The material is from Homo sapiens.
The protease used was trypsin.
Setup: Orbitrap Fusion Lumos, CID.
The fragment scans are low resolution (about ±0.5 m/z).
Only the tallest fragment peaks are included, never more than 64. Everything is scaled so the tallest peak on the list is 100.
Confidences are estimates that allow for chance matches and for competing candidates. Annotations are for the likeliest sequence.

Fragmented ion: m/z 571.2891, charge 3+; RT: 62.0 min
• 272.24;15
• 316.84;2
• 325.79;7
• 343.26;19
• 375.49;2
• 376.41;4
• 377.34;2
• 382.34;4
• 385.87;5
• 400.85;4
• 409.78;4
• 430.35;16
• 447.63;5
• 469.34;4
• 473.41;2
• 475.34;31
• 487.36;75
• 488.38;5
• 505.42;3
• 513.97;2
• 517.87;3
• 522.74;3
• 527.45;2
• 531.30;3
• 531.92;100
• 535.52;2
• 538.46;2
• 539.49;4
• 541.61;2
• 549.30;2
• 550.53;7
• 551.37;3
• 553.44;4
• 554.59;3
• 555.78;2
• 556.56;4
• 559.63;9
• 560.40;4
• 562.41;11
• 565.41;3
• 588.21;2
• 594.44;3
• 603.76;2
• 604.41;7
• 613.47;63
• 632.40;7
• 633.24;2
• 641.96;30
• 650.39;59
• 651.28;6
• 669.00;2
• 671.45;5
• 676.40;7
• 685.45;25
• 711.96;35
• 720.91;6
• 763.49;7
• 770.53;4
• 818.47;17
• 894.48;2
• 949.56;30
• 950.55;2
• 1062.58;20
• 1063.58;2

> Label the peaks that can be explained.
272.24,y2+ +PR
343.26,y3+ +A
430.35,y4+ +S
487.36,y5+ +G
650.39,y6+ +Y
325.79,y6++
763.49,y7+ +L
382.34,y7++
894.48,y8+ +M
818.47,b5+
949.56,b6+ +M
475.34,b6++
1062.58,b7+ +L
531.92,b7++
613.47,b8++ +Y
641.96,b9++ +G
685.45,b10++ +S
720.91,b11++ +A
469.34,y5-H2O+
632.40,y6-H2O+
671.45,b4-H2O+
604.41,b8-H2O++
676.40,b10-H2O++
711.96,b11-H2O++
488.38,y5+ iso1
633.24,y6-H2O+ iso1
651.28,y6+ iso1
950.55,b6+ iso1
1063.58,b7+ iso1

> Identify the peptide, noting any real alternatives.
(+229.16)-QTETEMLYGSAPR
Probability correct: 99%

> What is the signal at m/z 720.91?
m/z: 720.91 | Ion: b11++ | Description: the first 11 residues (QTETEMLYGSA), charge 2+